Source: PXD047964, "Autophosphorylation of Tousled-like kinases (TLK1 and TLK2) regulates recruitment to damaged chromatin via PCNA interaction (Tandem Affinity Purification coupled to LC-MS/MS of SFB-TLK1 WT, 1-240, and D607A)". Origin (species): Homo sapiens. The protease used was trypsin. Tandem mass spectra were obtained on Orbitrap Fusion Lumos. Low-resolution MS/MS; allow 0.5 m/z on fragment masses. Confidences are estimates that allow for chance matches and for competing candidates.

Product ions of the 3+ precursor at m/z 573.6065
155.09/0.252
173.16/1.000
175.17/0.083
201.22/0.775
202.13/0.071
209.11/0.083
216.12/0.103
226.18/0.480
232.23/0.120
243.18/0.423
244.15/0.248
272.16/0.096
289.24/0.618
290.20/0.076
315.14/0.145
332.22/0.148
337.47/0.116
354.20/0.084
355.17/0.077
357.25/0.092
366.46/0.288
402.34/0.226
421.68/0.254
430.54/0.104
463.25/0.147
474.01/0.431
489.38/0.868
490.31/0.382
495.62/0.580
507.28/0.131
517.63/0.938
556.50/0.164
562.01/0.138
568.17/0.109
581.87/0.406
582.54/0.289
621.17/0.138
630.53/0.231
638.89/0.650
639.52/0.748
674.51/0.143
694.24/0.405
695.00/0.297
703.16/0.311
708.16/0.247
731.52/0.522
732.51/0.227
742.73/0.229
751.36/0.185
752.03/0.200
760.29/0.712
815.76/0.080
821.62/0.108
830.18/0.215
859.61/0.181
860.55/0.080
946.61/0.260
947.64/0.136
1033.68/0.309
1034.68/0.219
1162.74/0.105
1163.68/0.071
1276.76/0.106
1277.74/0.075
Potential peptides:
  AENQNESSQGK[+57.0215]SIGGR (probable)
Modified residues: carbamidomethylation on K11; Elemental formula: C66H111N25O29; Calculated monoisotopic mass: 1717.7980 Da; Precursor error: -0.2 ppm; Cleavages seen: 14 of 15; Protein: Serine/threonine-protein kinase tousled-like 1 (TLK1, Q9UKI8); Position in protein: 127-142; Protein's organism: Homo sapiens; Measured neutral mass: 1717.798 Da; Residues whose order the peaks leave open: A1-E2
Fragment ions:
175.17,y1
232.23,y2
289.24,y3
402.34,y4
489.38,y5
674.51,y6
731.52,y7
366.46,y7^2+
859.61,y8
430.54,y8^2+
946.61,y9
474.01,y9^2+
1033.68,y10
517.63,y10^2+
1162.74,y11
581.87,y11^2+
1276.76,y12
638.89,y12^2+
703.16,y13^2+
760.29,y14^2+
507.28,y14^3+
201.22,b2
315.14,b3
272.16,y3-NH3
173.16,a2
490.31,y5 M+1
732.51,y7 M+1
947.64,y9 M+1
1034.68,y10 M+1
1163.68,y11 M+1
1277.74,y12 M+1